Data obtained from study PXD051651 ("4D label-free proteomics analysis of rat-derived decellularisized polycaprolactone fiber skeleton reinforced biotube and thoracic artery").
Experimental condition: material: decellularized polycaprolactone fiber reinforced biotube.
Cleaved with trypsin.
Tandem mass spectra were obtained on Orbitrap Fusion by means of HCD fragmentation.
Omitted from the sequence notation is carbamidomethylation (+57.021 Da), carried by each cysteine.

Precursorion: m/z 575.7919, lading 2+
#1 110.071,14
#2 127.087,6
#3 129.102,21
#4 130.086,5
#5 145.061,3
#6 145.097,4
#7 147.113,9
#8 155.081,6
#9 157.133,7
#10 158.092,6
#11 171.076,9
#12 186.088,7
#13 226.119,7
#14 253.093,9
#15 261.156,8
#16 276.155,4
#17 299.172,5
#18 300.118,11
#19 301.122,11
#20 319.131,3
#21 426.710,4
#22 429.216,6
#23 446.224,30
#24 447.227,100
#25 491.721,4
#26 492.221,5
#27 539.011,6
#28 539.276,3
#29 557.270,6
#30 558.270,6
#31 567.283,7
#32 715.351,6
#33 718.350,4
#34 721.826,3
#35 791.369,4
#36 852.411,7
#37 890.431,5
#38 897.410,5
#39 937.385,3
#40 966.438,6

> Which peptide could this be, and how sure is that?
1) NALHSHMVNK [very strong]

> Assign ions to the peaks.
110.071 imm(H), 129.102 y1-H2O+, 130.086 y1-NH3+, 147.113 y1+, 158.092 a2+, 186.088 b2+, 261.156 y2+, 299.172 b3+, 426.710 y7++, 567.283 p-NH3++, 715.351 y6+, 791.369 b7+, 852.411 y7+, 890.431 b8+

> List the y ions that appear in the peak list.
y1, y2, y6 and y7.

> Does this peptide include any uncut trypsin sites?
No site was missed.